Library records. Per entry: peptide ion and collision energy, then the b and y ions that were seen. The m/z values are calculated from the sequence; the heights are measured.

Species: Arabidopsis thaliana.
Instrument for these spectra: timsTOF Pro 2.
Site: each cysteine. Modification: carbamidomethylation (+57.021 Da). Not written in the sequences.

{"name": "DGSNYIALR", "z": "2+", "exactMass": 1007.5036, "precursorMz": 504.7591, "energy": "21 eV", "mzs": [359.2401, 374.1306, 472.3242, 537.1940, 635.3875, 749.4304, 836.4625, 893.4839], "intensities": [77, 42, 100, 55, 69, 25, 73, 75], "label": ["y3", "b4", "y4", "b5", "y5", "y6", "y7", "y8"]}

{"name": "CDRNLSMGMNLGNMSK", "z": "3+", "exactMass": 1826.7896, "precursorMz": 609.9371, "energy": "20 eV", "mzs": [330.1501, 373.6661, 382.1920, 533.2173, 536.2497, 590.2388, 646.7808, 649.3338, 659.2930, 746.3250, 763.3767, 934.3870, 951.4387, 1065.4275, 1082.4791], "intensities": [67, 53, 100, 75, 67, 83, 48, 32, 48, 32, 45, 11, 30, 25, 19], "label": ["b5++", "b6++", "y7++", "b9++", "y5", "b10++", "b11++", "y6", "b5", "b6", "y7", "b8", "y9", "b9", "y10"]}

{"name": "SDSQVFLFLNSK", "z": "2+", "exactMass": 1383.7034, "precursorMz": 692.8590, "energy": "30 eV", "mzs": [348.1877, 418.1569, 461.2718, 517.2253, 608.3402, 664.2937, 721.4243, 777.3777, 868.4927, 967.5612, 1182.6517], "intensities": [57, 54, 49, 100, 51, 39, 69, 78, 87, 50, 27], "label": ["y3", "b4", "y4", "b5", "y5", "b6", "y6", "b7", "y7", "y8", "y10"]}

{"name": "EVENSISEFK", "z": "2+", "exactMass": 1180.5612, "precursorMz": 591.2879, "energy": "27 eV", "mzs": [510.2558, 559.2358, 623.3399, 710.3719, 824.4149, 953.4575], "intensities": [100, 42, 36, 35, 33, 62], "label": ["y4", "b5", "y5", "y6", "y7", "y8"]}

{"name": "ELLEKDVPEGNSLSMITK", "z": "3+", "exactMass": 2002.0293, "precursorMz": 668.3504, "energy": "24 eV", "mzs": [579.3171, 588.8001, 613.3555, 692.4011, 712.8670, 759.8953, 779.4332, 827.4509, 880.9586, 893.4761, 937.5006, 950.4976, 1053.5463, 1079.5402, 1224.6107], "intensities": [51, 100, 37, 40, 45, 38, 34, 19, 60, 49, 51, 35, 37, 27, 40], "label": ["y5", "y11++", "b5", "y6", "b13++", "y14++", "y7", "b7", "y16++", "y8", "y17++", "y9", "b9", "y10", "b11"]}

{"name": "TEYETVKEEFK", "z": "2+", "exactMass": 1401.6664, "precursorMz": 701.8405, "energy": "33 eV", "mzs": [680.3614, 723.3196, 779.4298, 880.4775, 980.4571, 1009.5201, 1172.5834], "intensities": [69, 60, 83, 26, 100, 72, 76], "label": ["y5", "b6", "y6", "y7", "b8", "y8", "y9"]}

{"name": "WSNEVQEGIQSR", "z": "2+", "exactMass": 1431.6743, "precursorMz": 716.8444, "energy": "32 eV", "mzs": [390.2096, 517.2042, 560.3151, 616.2725, 689.3577, 744.3311, 817.4163, 916.4847, 1043.4792, 1045.5272, 1159.5702, 1246.6022], "intensities": [30, 70, 87, 53, 81, 73, 100, 95, 44, 46, 27, 65], "label": ["y3", "b4", "y5", "b5", "y6", "b6", "y7", "y8", "b9", "y9", "y10", "y11"]}

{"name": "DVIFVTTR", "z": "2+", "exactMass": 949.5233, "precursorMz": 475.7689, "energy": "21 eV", "mzs": [276.1666, 328.1867, 377.2143, 475.2551, 476.2827, 623.3511, 736.4352], "intensities": [45, 69, 87, 50, 91, 100, 75], "label": ["y2", "b3", "y3", "b4", "y4", "y5", "y6"]}